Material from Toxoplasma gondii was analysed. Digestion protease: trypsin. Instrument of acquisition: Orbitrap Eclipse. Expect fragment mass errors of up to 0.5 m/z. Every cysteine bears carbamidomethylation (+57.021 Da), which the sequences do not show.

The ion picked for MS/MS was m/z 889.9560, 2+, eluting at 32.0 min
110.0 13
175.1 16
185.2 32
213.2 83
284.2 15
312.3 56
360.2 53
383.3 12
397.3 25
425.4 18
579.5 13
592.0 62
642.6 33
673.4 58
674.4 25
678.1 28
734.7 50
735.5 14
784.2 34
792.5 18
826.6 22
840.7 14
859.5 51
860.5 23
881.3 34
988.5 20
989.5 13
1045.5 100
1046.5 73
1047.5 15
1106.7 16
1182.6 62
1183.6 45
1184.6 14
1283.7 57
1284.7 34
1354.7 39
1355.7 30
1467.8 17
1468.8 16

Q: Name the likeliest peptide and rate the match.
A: VLVLATHGEGEPTDNAR
How sure: 0.99
Also possible: none found

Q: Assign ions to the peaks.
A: 1045.5 y_10, 213.2 b_2, 1046.5 y_10 M+1, 592.0 y_11^2, 1182.6 y_11, 673.4 y_6, 1283.7 y_12, 312.3 b_3, 360.2 y_3, 859.5 y_8, 734.7 y_14^2 or b_7, 1183.6 y_11 M+1, 1354.7 y_13, 784.2 y_15^2, 881.3 parent-H2O^2, 1284.7 y_12 M+1, 642.6 y_12^2, 185.2 a_2, 1355.7 y_13 M+1, 678.1 y_13^2, 674.4 y_6 M+1, 397.3 a_4, 860.5 y_8 M+1, 988.5 y_9, 425.4 b_4, 1467.8 y_14, 1106.7 b_11, 175.1 y_1, 1468.8 y_14 M+1, 284.2 a_3, 840.7 y_16^2, 110.0 Imm-H, 989.5 y_9 M+1, 579.5 b_6-H2O